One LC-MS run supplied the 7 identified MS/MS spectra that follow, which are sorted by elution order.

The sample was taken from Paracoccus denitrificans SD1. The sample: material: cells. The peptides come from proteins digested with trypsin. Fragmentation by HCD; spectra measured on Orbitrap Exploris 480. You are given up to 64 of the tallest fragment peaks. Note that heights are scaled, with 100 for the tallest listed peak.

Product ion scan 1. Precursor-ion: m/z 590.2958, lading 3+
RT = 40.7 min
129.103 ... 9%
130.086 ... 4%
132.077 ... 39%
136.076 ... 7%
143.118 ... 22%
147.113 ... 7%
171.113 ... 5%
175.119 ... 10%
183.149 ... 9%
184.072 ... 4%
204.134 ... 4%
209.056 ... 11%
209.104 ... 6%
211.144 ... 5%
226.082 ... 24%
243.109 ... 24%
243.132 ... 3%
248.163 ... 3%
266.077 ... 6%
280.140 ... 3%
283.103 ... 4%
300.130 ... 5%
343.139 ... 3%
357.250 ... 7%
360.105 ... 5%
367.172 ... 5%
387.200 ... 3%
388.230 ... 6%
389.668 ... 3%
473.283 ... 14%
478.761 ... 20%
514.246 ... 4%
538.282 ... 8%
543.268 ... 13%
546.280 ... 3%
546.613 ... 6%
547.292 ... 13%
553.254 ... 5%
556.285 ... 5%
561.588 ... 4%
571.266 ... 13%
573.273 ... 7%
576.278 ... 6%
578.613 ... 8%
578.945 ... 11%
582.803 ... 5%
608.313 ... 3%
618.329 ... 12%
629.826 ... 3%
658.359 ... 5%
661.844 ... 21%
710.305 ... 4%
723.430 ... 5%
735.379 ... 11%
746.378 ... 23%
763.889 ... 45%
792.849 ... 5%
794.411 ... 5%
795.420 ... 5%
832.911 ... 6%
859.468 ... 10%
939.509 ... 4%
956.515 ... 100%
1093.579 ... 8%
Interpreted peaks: 956.52 y9; 763.89 y15++; 243.11 b2; 226.08 b2-NH3; 746.38 y7; 143.12 LG-CO internal; 661.84 y13++; 478.76 y9++; 473.28 y4; 547.29 y10++; 618.33 y12++; 735.38 y14++; 859.47 y8; 175.12 y1; 183.15 PL-CO internal; 1093.58 y10; 538.28 y10-H2O++; 209.10 AH internal; 367.17 SAAH internal; 300.13 b3; 171.11 LG internal; 582.80 y11++; 211.14 PL internal; 283.10 b3-NH3; 280.14 AAH internal
Putative peptide: NQGFSAAHPLGTDQLGR
How sure: high, 99%
Competing matches: nothing close
Modifications: none

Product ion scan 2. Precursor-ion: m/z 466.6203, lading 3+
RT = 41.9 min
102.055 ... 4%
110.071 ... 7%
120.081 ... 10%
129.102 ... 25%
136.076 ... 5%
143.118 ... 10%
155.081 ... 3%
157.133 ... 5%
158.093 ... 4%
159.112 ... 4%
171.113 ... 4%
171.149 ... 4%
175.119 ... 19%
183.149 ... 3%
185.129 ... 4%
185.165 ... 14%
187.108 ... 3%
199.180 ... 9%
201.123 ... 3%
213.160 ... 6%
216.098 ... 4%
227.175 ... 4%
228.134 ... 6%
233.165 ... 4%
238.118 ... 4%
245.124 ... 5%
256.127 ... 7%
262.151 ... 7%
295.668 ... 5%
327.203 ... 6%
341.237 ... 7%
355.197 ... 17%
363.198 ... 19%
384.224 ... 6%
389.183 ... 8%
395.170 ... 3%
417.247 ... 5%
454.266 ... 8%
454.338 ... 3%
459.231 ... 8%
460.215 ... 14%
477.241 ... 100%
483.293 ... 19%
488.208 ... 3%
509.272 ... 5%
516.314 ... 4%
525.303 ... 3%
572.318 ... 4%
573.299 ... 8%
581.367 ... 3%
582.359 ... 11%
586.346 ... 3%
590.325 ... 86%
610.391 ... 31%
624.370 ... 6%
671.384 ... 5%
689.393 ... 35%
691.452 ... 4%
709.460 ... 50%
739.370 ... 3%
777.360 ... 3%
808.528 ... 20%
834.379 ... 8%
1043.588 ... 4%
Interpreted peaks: 477.24 y4; 590.33 y5; 709.46 b7; 689.39 y6; 610.39 b6; 808.53 b8; 175.12 y1; 363.20 y3; 355.20 PSAV internal; 185.17 VI-CO internal; 460.22 y4-NH3; 143.12 AV-CO internal; 199.18 a2; 573.30 y5-NH3; 459.23 y4-H2O; 454.27 PSAVV internal; 256.13 PSA internal; 262.15 y2; 384.22 KPSA internal; 327.20 VIN internal; 213.16 VI internal; 228.13 IN internal; 295.67 y5++; 671.38 y6-H2O; 245.12 y2-NH3; 227.18 b2; 572.32 y5-H2O; 158.09 y1-NH3; 1043.59 y10; 238.12 PSA-H2O internal; 171.11 AV internal; 691.45 b7-H2O; 216.10 NT internal; 586.35 y11++
Putative peptide: LLKPSAVVINTSR
How sure: high, 99%
Competing matches: nothing close
Modifications: none

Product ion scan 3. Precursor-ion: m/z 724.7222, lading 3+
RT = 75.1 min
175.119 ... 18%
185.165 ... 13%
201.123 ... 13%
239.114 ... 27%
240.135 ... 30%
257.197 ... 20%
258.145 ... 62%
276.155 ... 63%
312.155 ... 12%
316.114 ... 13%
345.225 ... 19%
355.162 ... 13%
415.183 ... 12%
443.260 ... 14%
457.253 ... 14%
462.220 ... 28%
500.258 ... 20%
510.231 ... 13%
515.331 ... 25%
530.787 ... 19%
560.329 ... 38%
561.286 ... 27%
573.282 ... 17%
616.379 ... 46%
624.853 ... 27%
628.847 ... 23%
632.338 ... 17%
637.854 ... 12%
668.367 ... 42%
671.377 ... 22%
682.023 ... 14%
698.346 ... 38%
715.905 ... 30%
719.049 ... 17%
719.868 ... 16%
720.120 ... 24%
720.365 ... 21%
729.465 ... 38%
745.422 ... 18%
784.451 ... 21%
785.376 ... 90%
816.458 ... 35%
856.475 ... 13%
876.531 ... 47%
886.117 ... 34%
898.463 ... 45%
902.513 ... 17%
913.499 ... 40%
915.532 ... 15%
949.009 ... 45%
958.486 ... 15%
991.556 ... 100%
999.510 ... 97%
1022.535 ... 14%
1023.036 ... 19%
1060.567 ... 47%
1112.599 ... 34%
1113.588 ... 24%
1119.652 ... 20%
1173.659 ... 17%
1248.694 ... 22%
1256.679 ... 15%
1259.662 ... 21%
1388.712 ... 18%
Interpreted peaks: 999.51 y9; 785.38 y7; 276.16 y2; 258.15 y2-H2O; 1060.57 b9; 898.46 y8; 949.01 b17++; 913.50 b8; 698.35 y6; 1112.60 y10; 462.22 y4; 561.29 y5; 628.85 b11-H2O++; 671.38 b6; 1259.66 y11; 784.45 b7; 500.26 y9++; 257.20 b2; 1023.04 y18++ 13C; 530.79 b9++; 1388.71 y12; 719.05 p-NH3+++; 1173.66 b10; 958.49 y17++; 1256.68 b11-H2O; 443.26 b4; 1022.54 y18++; 457.25 b8++; 682.02 y18+++; 316.11 ADE internal; 201.12 IS internal; 637.85 b11++; 415.18 ADEV internal
Putative peptide: KKADEVLEFLTISHVADEK
How sure: high, 99%
Competing matches: nothing close
Modifications: none
Likely interfering peptide: VLALAHAPEPEQVALTDALGR, 3+, precursor 724.40. Ions: 175.12 y1; 345.23 y3; 632.34 y6; 745.42 y7; 816.46 y8; 902.51 b9

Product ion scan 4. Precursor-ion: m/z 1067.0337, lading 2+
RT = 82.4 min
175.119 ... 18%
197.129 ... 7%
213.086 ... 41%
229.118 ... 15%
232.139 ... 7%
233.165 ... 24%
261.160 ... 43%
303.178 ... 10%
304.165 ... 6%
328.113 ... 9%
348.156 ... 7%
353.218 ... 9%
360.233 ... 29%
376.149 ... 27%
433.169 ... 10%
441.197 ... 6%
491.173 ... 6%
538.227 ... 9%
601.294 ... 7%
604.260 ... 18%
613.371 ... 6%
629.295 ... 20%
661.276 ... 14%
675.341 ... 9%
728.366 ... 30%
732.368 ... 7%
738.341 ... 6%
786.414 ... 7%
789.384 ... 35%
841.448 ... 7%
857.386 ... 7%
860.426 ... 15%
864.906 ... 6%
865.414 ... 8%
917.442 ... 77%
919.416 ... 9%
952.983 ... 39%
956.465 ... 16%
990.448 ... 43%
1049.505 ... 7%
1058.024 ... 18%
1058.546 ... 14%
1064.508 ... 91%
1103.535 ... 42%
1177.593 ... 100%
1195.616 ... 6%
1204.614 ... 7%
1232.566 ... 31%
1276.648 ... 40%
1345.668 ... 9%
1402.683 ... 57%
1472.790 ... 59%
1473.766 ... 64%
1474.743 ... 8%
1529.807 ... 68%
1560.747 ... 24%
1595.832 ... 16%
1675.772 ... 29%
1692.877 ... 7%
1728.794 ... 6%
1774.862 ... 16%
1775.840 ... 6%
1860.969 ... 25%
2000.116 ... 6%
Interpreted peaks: 1177.59 y12; 1064.51 y11; 917.44 y10; 1529.81 y16; 1472.79 y15; 261.16 LF internal; 213.09 DP internal; 1276.65 y13; 952.98 y19++; 789.38 y8; 376.15 PDY internal; 233.17 LF-CO internal; 629.30 PDYGPV internal; 1058.02 p-H2O++; 604.26 b5; 175.12 y1; 956.47 b9; 229.12 b2; 860.43 y9; 661.28 b6; 303.18 y2; 433.17 PDYG internal; 353.22 GPVV internal; 675.34 y6; 328.11 DPD internal; 197.13 PV internal; 1692.88 y17; 732.37 y7; 491.17 DPDY internal; 613.37 PVVLFG internal; 441.20 b4
Putative peptide: IDPDYGPVVLFGAGGSGVEQR
How sure: high, 99%
Competing matches: nothing close
Modifications: none

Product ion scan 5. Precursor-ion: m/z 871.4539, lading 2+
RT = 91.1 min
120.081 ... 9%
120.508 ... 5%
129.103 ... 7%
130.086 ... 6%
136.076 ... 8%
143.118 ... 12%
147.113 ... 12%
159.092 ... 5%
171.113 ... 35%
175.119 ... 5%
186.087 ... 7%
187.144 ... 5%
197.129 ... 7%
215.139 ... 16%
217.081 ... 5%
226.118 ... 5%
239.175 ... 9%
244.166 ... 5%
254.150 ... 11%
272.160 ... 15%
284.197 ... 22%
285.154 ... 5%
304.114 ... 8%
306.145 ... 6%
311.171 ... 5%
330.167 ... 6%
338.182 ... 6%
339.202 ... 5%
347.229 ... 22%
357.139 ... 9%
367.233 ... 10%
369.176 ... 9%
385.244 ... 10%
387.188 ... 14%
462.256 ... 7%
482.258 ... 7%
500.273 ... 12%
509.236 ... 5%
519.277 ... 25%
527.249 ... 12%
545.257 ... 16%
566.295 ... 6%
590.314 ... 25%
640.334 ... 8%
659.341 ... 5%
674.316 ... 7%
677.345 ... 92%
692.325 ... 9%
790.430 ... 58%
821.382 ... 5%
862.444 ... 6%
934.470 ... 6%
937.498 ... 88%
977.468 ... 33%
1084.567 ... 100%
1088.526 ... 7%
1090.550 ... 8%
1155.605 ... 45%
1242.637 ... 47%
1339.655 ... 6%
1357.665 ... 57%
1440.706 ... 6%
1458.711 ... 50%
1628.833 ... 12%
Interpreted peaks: 1084.57 y10; 677.35 y7; 937.50 y9; 790.43 y8; 1357.67 y13; 1458.71 y14; 1242.64 y12; 1155.61 y11; 171.11 b2; 590.31 y6; 519.28 y5; 347.23 y3; 284.20 b3; 215.14 LT internal; 272.16 GLT internal; 387.19 GLTD internal; 147.11 y1; 500.27 b5; 143.12 a2; 254.15 GLT-H2O internal; 367.23 b4-H2O; 385.24 b4; 120.08 F immonium; 640.33 b7-H2O; 304.11 TDS internal; 129.10 y1-H2O; 482.26 b5-H2O; 462.26 y4; 197.13 LT-H2O internal; 934.47 b9-H2O; 330.17 LTD internal; 306.15 SAF internal; 130.09 y1-NH3; 1440.71 y14-H2O; 1339.66 y13-H2O; 862.44 p-H2O++; 217.08 TD internal; 659.34 y7-H2O; 187.14 LT-CO internal
Putative peptide: IGLTDSAFFISAGDSLK
How sure: high, 99%
Competing matches: nothing close
Modifications: none

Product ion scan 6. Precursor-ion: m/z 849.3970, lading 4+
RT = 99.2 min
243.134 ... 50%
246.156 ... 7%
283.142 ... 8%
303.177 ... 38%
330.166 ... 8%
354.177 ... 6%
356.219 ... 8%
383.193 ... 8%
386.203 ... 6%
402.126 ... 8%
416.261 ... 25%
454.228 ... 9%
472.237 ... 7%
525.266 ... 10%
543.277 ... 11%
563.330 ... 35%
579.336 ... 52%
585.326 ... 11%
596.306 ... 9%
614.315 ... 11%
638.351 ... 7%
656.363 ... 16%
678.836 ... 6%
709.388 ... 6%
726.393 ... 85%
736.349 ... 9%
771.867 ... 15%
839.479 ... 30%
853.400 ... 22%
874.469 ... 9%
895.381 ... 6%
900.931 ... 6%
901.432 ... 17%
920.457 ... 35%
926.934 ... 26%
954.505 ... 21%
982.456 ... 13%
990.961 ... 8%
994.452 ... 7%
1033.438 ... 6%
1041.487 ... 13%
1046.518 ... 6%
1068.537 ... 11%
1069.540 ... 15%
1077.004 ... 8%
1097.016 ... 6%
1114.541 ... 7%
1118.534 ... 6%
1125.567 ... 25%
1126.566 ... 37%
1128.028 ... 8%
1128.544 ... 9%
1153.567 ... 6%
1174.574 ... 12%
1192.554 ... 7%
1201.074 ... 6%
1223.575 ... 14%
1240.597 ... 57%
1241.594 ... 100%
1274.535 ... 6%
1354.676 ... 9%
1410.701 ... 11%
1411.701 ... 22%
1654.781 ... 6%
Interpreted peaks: 1241.59 y22-H2O++; 579.34 y5; 243.13 b2; 920.46 y8; 926.93 y16++; 853.40 y15++; 771.87 y14++; 982.46 y17-NH3++; 1041.49 y18++; 736.35 y13++; 990.96 y17++; 330.17 b3; 1077.00 y19++; 1114.54 y10; 246.16 y2; 994.45 b9; 1192.55 y21-NH3++; 678.84 y12++; 895.38 b8
Putative peptide: LESYMVDGVFTATQFYADIEGHPEDPHVAR
How sure: high, 99%
Competing matches: nothing close
Modifications: none

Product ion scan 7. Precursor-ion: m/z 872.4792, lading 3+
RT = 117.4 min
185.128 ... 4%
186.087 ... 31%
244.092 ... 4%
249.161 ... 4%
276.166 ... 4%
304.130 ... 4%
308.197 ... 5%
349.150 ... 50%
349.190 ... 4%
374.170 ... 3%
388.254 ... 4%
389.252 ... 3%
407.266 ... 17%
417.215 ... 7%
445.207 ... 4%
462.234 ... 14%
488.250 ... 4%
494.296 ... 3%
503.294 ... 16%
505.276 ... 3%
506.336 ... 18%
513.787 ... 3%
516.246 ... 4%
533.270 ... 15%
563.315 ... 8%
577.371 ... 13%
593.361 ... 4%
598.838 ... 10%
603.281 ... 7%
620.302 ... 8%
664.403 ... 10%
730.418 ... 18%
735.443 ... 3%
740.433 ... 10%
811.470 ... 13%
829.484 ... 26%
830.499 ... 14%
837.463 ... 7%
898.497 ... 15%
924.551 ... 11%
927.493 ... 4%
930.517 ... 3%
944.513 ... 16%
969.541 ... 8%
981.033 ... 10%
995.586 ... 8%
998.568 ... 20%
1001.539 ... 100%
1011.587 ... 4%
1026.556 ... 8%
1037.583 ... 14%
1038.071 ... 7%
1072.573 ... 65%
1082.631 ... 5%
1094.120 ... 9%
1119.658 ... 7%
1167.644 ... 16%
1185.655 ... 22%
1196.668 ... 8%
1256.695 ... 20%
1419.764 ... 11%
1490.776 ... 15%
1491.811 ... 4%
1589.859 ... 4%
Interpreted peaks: 1001.54 y9; 1072.57 y10; 349.15 b3; 186.09 b2; 829.48 y7; 1185.66 y11; 998.57 y19++; 1256.70 y12; 730.42 y6; 506.34 PPLVV internal; 407.27 PPLV internal; 503.29 y4; 1167.64 y11-H2O; 944.51 y8; 1490.78 y14; 533.27 b5; 462.23 b4; 811.47 y7-H2O; 577.37 PPLVVA internal; 1419.76 y13; 1026.56 b10; 1196.67 b12; 620.30 b6; 603.28 b6-NH3; 308.20 PPL internal; 927.49 b9; 276.17 y2; 445.21 b4-NH3; 185.13 LA internal; 1589.86 y15; 516.25 b5-NH3; 244.09 AGD internal; 505.28 a5; 389.25 y3
Putative peptide: ANYLASPPLVVAYAIAGDVNINLTR
How sure: high, 99%
Competing matches: nothing close
Modifications: none